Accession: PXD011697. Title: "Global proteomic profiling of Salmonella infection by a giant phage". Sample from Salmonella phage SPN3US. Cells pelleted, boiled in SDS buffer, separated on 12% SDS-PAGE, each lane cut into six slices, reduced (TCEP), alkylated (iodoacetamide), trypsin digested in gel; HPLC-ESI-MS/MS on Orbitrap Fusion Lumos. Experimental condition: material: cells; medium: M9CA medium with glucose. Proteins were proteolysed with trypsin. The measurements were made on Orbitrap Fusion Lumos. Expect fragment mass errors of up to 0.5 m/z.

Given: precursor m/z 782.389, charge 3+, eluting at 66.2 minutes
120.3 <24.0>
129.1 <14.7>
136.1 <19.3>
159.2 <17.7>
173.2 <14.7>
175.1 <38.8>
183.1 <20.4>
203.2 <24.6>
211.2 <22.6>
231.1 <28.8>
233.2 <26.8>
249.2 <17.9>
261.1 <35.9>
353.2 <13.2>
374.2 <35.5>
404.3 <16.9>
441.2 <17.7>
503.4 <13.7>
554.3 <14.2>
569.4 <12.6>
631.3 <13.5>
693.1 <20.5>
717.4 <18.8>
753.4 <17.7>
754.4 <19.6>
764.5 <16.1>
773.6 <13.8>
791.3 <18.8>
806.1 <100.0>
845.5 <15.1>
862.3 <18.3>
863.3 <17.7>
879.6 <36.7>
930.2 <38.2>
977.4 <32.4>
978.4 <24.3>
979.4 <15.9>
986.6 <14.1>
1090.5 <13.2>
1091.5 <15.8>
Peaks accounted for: y_1 +R (175.1); y_3 +HE (441.2); y_4 +L (554.3); y_5 +Y (717.4); y_6 +K (845.5); y_11^2 (693.1); y_13^2 +PE (806.1); y_14^2 +F (879.6); y_15^2 +T (930.2); y_16^2 +I (986.6); b_2 +LP (211.2); b_3 +Y (374.2); a_2 (183.1); imm Y (136.1)
Candidate: LPYITFPEGSEEHKYLHER
Confidence: 0.99
Mods: none; Elemental formula: C108H157N27O32; Calculated monoisotopic mass: 2344.1488 Da; Bond coverage: 11 of 18